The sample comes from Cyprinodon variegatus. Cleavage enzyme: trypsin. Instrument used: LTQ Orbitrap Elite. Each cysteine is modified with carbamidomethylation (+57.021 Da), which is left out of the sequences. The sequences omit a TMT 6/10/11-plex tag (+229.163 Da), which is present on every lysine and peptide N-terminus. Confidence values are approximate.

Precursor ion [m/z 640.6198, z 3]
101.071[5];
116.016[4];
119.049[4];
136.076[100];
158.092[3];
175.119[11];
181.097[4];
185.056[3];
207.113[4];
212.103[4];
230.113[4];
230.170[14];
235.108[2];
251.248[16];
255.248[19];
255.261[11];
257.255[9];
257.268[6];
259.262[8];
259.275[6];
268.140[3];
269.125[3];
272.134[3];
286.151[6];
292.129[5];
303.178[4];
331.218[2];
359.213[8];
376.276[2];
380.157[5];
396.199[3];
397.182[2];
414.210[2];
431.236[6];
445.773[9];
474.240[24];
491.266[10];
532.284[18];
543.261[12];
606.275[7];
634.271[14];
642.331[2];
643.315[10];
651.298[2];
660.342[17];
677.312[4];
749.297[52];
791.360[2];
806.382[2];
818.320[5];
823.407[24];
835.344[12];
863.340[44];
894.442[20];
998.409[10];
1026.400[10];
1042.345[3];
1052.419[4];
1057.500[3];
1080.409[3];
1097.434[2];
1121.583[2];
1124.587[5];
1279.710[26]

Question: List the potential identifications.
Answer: EDCDNYAYQTQQR [99%]

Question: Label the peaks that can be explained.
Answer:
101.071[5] [Imm-Q];
116.016[4] [unassigned];
119.049[4] [unassigned];
136.076[100] [Imm-Y];
158.092[3] [y1-NH3];
175.119[11] [y1];
181.097[4] [unassigned];
185.056[3] [unassigned];
207.113[4] [internal-YA-CO];
212.103[4] [internal-QT-H2O];
230.113[4] [internal-QT];
230.170[14] [intact tag];
235.108[2] [internal-YA];
251.248[16] [unassigned];
255.248[19] [unassigned];
255.261[11] [unassigned];
257.255[9] [unassigned];
257.268[6] [unassigned];
259.262[8] [unassigned];
259.275[6] [unassigned];
268.140[3] [unassigned];
269.125[3] [unassigned];
272.134[3] [unassigned];
286.151[6] [y2-NH3];
292.129[5] [internal-YQ];
303.178[4] [y2];
331.218[2] [a1];
359.213[8] [b1];
376.276[2] [unassigned];
380.157[5] [unassigned];
396.199[3] [unassigned];
397.182[2] [unassigned];
414.210[2] [y3-NH3];
431.236[6] [y3];
445.773[9] [unassigned];
474.240[24] [b2];
491.266[10] [unassigned];
532.284[18] [y4];
543.261[12] [unassigned];
606.275[7] [a3];
634.271[14] [b3];
642.331[2] [y5-H2O];
643.315[10] [y5-NH3];
651.298[2] [unassigned];
660.342[17] [y5];
677.312[4] [unassigned];
749.297[52] [b4];
791.360[2] [unassigned];
806.382[2] [y6-NH3];
818.320[5] [unassigned];
823.407[24] [y6];
835.344[12] [a5];
863.340[44] [b5];
894.442[20] [y7];
998.409[10] [a6];
1026.400[10] [b6];
1042.345[3] [unassigned];
1052.419[4] [unassigned];
1057.500[3] [y8];
1080.409[3] [b7-NH3];
1097.434[2] [b7];
1121.583[2] [unassigned];
1124.587[5] [unassigned];
1279.710[26] [unassigned]

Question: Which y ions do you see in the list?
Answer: y1, y2, y3, y4, y5, y6, y7 and y8.

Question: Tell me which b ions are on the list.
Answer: b1, b2, b3, b4, b5, b6 and b7.